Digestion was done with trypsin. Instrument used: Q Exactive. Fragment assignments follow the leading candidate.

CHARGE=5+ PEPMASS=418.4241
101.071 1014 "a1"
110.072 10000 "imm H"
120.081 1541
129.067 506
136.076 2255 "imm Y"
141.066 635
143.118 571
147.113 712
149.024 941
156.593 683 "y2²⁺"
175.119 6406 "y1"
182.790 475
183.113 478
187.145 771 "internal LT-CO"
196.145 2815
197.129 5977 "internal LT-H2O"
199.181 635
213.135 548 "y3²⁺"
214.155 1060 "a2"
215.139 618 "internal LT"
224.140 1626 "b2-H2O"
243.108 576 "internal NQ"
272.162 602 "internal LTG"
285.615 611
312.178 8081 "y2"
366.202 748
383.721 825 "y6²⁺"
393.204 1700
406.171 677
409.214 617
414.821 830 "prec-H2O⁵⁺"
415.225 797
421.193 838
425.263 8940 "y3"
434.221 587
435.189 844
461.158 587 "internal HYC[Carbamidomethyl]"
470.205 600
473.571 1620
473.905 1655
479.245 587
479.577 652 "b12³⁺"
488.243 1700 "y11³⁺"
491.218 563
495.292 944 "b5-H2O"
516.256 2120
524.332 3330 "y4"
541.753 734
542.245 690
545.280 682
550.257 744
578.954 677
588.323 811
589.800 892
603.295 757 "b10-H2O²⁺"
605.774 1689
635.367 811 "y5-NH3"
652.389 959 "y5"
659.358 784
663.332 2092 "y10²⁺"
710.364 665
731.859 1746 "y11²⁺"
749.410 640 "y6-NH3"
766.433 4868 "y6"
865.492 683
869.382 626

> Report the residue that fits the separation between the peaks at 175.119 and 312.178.
The spacing comes out at 137.059. That corresponds to histidine (H), residue mass 137.059.

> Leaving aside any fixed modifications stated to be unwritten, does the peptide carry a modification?
Yes, the peptide has carbamidomethylation on C9.

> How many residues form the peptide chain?
The peptide is 17 residues long.

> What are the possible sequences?
QLLTGLHYC[Carbamidomethyl]HVNQVLHR
Estimated confidence: firm, 99%

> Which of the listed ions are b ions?
b12.

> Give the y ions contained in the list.
y1, y2, y3, y4, y5, y6, y10 and y11.

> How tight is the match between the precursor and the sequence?
Against the calculated m/z of 418.4242, the error is -0.3 ppm.

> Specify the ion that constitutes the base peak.
That's imm H at m/z 110.072, in other words the immonium ion of histidine.